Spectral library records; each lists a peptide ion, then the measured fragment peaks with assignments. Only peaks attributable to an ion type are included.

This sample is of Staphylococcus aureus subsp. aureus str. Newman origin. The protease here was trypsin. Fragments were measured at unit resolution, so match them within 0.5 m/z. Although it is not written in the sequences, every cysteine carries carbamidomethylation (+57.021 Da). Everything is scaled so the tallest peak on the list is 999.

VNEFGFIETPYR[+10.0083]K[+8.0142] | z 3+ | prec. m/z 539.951
	197.12 | 21 b2-NH3
	214.17 | 34 b2
	326.20 | 26 b3-NH3
	343.21 | 33 b3
	462.76 | 58 y7++
	564.77 | 689 y9++
	581.41 | 39 y4
	638.24 | 412 y10++
	694.04 | 160 y11-H2O++ or b6
	702.81 | 999 y11++
	751.29 | 169 y12-H2O++ or y12-NH3++
	759.89 | 626 y12++
	811.60 | 22 y6
	924.52 | 14 y7
Conf.: confident